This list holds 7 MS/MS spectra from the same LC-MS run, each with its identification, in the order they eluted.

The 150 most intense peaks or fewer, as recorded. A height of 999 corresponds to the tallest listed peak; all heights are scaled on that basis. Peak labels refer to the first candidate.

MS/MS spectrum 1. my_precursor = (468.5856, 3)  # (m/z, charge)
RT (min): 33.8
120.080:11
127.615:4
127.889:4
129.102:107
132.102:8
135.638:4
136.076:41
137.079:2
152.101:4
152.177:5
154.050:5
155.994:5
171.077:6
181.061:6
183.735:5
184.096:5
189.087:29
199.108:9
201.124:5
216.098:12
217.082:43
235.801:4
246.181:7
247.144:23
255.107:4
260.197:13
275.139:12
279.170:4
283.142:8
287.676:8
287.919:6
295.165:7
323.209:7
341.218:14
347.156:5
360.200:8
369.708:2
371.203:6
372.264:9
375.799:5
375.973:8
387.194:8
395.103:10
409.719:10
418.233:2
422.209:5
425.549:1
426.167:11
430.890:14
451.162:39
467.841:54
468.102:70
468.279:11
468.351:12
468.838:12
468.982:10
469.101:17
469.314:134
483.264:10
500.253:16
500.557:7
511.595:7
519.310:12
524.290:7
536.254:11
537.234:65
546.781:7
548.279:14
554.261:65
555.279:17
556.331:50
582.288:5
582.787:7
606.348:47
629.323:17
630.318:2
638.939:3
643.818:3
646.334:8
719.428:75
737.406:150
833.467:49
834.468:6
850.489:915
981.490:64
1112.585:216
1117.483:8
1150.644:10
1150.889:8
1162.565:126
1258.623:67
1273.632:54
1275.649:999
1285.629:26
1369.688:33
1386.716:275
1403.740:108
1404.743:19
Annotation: y9 1275.65 | y6 850.49 | y8 1112.59 | prec 1403.74 | y9-NH3 1258.62 | b4 554.26 | b4-NH3 537.23 | internal-DKRR 556.33 | y6-NH3 833.47 | imm. Y 136.08 | prec isotope 1404.74 | y9-H2O++ 629.32 | y4-H2O 548.28 | b2-NH3 275.14 | imm. F 120.08 | b4-H2O 536.25 | internal-YFD 426.17 | y7++ 483.26 | y1 132.10 | y2 295.17 | b8-NH3++ 546.78 | y6-NH3 isotope 834.47 | b3-NH3 422.21 | imm. Y isotope 137.08
Leading candidate: KYFDKRRDYL
Conf.: fairly high, 90%
Not ruled out: none found
Neutral mass: 1402.735 Da; Residues whose order the peaks leave open: K5-D8

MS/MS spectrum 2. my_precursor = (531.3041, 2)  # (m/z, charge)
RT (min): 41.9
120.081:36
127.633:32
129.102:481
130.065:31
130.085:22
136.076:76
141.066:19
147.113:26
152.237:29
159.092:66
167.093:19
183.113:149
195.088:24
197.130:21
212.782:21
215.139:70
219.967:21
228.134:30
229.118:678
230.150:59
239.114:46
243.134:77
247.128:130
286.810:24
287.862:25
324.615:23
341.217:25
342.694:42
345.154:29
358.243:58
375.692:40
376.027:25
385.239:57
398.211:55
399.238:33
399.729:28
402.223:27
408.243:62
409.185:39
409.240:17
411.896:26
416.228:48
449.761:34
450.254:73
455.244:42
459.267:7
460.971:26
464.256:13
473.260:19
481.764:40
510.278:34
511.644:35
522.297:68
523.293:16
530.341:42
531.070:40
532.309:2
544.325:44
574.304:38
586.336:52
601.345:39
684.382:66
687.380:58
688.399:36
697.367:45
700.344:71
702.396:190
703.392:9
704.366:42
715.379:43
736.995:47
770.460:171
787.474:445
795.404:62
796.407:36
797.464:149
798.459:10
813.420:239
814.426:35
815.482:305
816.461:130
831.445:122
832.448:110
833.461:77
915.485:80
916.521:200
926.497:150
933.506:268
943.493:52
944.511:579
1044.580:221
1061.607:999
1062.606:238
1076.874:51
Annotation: prec 1061.61 | y2-H2O 229.12 | b8 944.51 | b7 815.48 | y8 933.51 | prec isotope 1062.61 | a8 916.52 | b6 702.40 | b8-H2O 926.50 | b7-H2O 797.46 | y2 247.13 | y8-H2O 915.49 | prec-H2O++ 522.30 | b6-H2O 684.38 | imm. W 159.09 | b7++ 408.24 | b2 230.15 | b3 358.24 | internal-TKW 416.23 | b4 544.33 | y6 704.37 | b6-H2O++ 342.69 | b5 601.35 | b7-H2O++ 399.24 | internal-WGT 345.15 | b7-NH3++ 399.73 | b3-NH3 341.22 | b8-NH3++ 464.26
Leading candidate: KTKWGTIEV
Conf.: high, 99%
Not ruled out: none found
Neutral mass: 1060.594 Da; Residues whose order the peaks leave open: none

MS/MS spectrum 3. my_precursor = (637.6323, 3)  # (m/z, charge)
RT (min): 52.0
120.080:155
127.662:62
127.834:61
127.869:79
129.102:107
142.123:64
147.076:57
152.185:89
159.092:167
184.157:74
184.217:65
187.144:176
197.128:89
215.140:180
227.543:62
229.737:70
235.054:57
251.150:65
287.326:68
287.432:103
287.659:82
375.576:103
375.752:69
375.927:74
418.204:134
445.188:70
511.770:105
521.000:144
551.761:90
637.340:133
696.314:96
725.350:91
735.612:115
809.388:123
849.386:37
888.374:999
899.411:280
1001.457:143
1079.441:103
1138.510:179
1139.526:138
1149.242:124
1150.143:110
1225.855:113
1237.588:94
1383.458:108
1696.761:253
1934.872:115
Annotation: y7 888.37 | y15++ 899.41 | y14 1696.76 | b2 215.14 | y9 1138.51 | a2 187.14 | imm. W 159.09 | y8 1001.46 | y3 418.20 | y10 1237.59 | b2-H2O 197.13 | internal-HI 251.15
Leading candidate: LTSDWAVHIPEEDQRD
Conf.: fairly high, 90%
Not ruled out: none found
Neutral mass: 1909.875 Da; Residues whose order the peaks leave open: S3-A6, P10-D13, Q14-D16

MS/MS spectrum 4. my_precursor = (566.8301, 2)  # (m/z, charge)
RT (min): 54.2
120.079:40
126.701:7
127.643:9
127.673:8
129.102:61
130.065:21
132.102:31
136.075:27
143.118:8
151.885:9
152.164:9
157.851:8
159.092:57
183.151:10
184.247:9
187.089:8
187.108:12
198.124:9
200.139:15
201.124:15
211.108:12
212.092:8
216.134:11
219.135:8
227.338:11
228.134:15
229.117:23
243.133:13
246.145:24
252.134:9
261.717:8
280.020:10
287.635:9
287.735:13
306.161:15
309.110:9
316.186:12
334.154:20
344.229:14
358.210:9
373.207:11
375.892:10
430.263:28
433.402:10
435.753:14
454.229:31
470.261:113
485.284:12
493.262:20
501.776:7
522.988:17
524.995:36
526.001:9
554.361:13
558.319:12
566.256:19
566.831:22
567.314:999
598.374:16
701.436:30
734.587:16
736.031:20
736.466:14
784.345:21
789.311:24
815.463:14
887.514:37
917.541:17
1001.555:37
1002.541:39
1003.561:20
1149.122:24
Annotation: imm. W 159.09 | imm. F 120.08 | b7 887.51 | b8 1001.56 | y1 132.10 | b6 701.44 | y2 246.15 | y2-NH3 229.12 | prec++ 566.83 | y2-H2O 228.13 | b3 344.23 | b5 554.36 | prec-NH3++ 558.32 | b2 216.13 | b2-H2O 198.12 | internal-PIF 358.21
Leading candidate: KSKPIFWNL
Conf.: high, 99%
Not ruled out: none found
Neutral mass: 1131.646 Da; Residues whose order the peaks leave open: K1-S2, P4-I5

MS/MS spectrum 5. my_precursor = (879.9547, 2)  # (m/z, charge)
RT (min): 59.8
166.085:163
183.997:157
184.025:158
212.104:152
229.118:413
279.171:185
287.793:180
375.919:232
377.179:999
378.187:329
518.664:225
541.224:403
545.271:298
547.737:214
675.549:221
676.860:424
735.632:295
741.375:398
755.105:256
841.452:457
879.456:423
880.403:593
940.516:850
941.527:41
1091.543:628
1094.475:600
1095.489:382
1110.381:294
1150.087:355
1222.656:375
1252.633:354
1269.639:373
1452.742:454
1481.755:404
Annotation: b8 940.52 | b7 841.45 | b2 229.12 | internal-PNAEE 541.22 | b11 1222.66 | y2 279.17 | y1 166.09 | b8 isotope 941.53
Leading candidate: VELQNTRVPNAEEIF
Conf.: fairly high, 90%
Not ruled out: none found
Neutral mass: 1757.895 Da; Residues whose order the peaks leave open: V1-E2, L3-R7, P9-A11

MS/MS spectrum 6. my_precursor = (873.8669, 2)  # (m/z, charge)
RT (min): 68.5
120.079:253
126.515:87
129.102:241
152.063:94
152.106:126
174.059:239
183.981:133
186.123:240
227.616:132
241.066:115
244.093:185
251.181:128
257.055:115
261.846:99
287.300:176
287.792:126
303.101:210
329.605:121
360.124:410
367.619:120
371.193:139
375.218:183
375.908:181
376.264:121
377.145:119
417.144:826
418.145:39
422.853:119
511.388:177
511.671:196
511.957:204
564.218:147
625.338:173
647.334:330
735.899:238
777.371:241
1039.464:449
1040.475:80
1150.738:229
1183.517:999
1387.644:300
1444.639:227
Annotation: y13 1183.52 | b4 417.14 | y11 1039.46 | b3 360.12 | imm. F 120.08 | y9 777.37 | internal-GK 186.12 | b1 174.06 | y16 1444.64 | b2 303.10 | internal-EGG 244.09 | y3 375.22 | b5 564.22 | internal-DFGG 377.15 | y11 isotope 1040.48 | b4 isotope 418.15
Leading candidate: [Acetyl]-MEGGFGSDFGGSGSGKLD
Conf.: fairly high, 90%
Not ruled out: none found
Neutral mass: 1745.719 Da; Residues whose order the peaks leave open: G6-S7, D8-F9, G10-G15, K16-D18

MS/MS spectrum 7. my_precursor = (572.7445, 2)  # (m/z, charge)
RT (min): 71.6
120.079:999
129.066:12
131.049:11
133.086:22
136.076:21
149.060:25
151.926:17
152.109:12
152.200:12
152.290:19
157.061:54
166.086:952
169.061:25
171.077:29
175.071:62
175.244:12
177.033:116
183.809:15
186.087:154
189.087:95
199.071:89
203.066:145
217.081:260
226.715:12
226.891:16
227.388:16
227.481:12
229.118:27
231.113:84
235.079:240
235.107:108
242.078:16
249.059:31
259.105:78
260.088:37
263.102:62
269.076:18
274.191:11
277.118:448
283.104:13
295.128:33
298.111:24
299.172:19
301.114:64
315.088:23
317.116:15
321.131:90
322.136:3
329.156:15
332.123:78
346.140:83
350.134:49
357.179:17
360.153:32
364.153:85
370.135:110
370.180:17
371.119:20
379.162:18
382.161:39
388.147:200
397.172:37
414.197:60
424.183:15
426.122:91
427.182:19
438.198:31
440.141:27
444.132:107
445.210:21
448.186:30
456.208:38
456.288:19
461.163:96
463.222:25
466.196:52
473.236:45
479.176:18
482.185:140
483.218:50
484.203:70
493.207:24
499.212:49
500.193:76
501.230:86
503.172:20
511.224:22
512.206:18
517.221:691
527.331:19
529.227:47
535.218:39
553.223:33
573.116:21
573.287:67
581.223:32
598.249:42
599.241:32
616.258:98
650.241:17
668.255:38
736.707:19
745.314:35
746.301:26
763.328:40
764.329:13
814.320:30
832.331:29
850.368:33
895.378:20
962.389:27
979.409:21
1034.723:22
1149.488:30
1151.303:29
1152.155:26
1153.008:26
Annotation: imm. F 120.08 | y1 166.09 | y2-H2O 277.12 | internal-SE 217.08 | b4 388.15 | internal-GQ 186.09 | b2 203.07 | b4-H2O 370.14 | internal-FS 235.11 | b6 616.26 | internal-SE-CO 189.09 | internal-SE-H2O 199.07 | b5 501.23 | y3-H2O 364.15 | internal-DFS-H2O 332.12 | b5-NH3 484.20 | internal-DGQ 301.11 | internal-DF 263.10 | a2 175.07 | internal-DGQL 414.20 | b5-H2O 483.22 | internal-DFS 350.13 | y4 529.23 | a5 473.24 | b6-H2O 598.25 | b7 763.33 | y3 382.16 | b3 260.09 | b7-H2O 745.31 | y2 295.13 | a4 360.15 | internal-LD 229.12 | b7-NH3 746.30 | internal-LDFS 463.22 | y4-H2O 511.22 | b9 979.41 | b4-NH3 371.12 | internal-GQL 299.17 | internal-DFSE 479.18 | internal-QLD 357.18 | b3-H2O 242.08 | b7 isotope 764.33
Leading candidate: SDGQLDFSEF
Conf.: high, 99%
Not ruled out: none found
Neutral mass: 1143.474 Da; Residues whose order the peaks leave open: S1-D2

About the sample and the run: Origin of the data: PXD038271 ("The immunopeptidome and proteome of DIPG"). Organism of origin: Homo sapiens. Immunopeptidomics of patient-derived diffuse intrinsic pontine glioma (DIPG) cell lines to find HLA class I-presented peptide targets for immunotherapy. Four HLA-A*02:01-positive cell lines were lysed and HLA complexes captured sequentially, first with the anti-HLA-A2 antibody BB7.2, then with the pan class I antibody W6/32, giving one run per antibody per line. The peptides under study were measured in the absence of a protease digestion step.